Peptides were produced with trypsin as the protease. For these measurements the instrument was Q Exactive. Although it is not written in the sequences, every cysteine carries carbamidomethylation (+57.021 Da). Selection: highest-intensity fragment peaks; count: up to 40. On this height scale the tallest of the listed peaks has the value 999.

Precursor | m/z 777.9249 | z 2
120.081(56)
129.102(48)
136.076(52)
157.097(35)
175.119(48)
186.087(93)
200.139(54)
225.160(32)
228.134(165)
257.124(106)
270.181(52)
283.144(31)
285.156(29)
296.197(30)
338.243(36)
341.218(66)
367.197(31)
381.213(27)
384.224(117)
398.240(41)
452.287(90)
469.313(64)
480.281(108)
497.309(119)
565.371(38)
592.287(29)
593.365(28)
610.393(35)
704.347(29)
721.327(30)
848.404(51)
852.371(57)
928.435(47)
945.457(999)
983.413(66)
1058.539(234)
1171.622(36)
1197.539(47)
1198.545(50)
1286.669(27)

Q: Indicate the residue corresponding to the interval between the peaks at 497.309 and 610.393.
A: Measured gap 113.084 versus residue mass 113.084: a match to leucine or isoleucine (L/I).

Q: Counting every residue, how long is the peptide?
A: 16 residues in total.

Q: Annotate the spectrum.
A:
175.119  y1 +R
704.347  y7
848.404  y9 +GS
945.457  y10 +P
1058.539  y11 +L
1171.622  y12 +I
157.097  b2 +GV
270.181  b3 +I
384.224  b4 +N
497.309  b5 +I
610.393  b6 +L
928.435  y10-NH3
367.197  b4-NH3
480.281  b5-NH3
593.365  b6-NH3
129.102  a2
469.313  a5
186.087  int(GQ)
200.139  int(IN-CO)
228.134  int(IN)
285.156  int(VGQ)
341.218  int(INI)

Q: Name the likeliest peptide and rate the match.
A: GVINILPGSGGMVGQR
Confidence in the match: 99%

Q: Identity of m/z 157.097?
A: m/z 157.097 is labelled b2, which refers to the first 2 residues (GV), charge 1+.